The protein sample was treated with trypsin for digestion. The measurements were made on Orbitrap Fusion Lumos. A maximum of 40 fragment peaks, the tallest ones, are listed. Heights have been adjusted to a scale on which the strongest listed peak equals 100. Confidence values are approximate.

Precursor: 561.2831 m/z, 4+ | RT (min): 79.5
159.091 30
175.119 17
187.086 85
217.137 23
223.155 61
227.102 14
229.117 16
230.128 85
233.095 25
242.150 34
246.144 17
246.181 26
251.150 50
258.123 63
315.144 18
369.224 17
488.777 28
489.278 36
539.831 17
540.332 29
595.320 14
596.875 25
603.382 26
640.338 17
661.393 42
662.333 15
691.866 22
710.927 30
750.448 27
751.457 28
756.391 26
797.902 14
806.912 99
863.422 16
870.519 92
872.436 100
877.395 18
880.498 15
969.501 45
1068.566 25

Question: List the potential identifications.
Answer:
1. AWGAIMTEADKVSELHQEVK, high

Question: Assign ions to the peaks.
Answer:
y15++	872.436
y14++	806.912
a2+	230.128
b2+	258.123
int(LH-CO)	223.155
int(LH)	251.150
y8+	969.501
int(GAI)	242.150
W immonium	159.091
y2+	246.181
y13++	756.391
int(MT)	233.095
y9+	1068.566
y12++	691.866
b3+	315.144
y5+	640.338
y15-H2O++	863.422
int(EV)	229.117
y18+++	662.333
y14-H2O++	797.902

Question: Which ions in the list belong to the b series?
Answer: b2 and b3.

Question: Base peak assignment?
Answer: Peak at m/z 872.436, assigned y15++: the last 15 residues (MTEADKVSELHQEVK), charge 2+.

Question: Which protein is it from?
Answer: Protein kinase C and casein kinase substrate in neurons protein 1 (PACSIN1, Q9BY11), residues 83 to 102.

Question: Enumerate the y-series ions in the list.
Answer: y2, y5, y8, y9, y12, y13, y14, y15 and y18.